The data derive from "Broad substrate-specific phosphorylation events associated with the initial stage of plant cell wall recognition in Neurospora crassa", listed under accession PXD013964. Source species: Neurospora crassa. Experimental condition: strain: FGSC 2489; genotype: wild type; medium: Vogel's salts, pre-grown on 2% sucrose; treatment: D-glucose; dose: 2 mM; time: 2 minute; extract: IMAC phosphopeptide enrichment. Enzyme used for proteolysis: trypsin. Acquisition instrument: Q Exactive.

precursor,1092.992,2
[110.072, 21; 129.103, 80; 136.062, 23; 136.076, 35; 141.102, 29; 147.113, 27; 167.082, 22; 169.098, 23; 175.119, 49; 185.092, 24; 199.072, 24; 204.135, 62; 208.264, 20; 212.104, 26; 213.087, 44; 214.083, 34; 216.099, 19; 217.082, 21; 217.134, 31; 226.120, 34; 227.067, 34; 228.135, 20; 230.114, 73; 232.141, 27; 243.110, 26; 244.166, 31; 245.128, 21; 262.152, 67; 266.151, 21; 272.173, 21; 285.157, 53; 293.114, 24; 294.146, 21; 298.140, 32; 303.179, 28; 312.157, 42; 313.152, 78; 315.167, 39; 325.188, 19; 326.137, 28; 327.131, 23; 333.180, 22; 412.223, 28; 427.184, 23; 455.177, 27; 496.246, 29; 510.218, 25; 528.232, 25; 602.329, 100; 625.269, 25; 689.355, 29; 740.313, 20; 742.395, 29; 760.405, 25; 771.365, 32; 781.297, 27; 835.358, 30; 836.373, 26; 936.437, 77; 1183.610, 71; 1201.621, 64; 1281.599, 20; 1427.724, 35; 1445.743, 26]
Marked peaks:
| m/z | ion |
|---|---|
| 602.329 | y6 |
| 313.152 | int TNP |
| 230.114 | int TAG |
| 1183.610 | y13-98 |
| 175.119 | y1 |
| 213.087 | b2-18 |
| 312.157 | b3-18 |
| 1427.724 | y15-98 |
| 742.395 | y8-18 |
| 689.355 | y7 |
| 303.179 | y3 |
| 232.141 | y2 |
| 212.104 | int TAG-18 |
| 760.405 | y8 |
| 528.232 | b5-18 |
| 427.184 | b4-18 |
| 1281.599 | y13 |
| 740.313 | b7-17 |
Candidate: ETVDTNPFPSS(+79.97)AVASPTTAGR
Reliability: 0.60
Alternative assignments: ETVDTNPFPS(+79.97)SAVASPTTAGR (confidence 0.15); ETVDTNPFPSSAVAS(+79.97)PTTAGR (confidence 0.10); another sequence or form (confidence 0.15)
The peaks do not settle the modification site.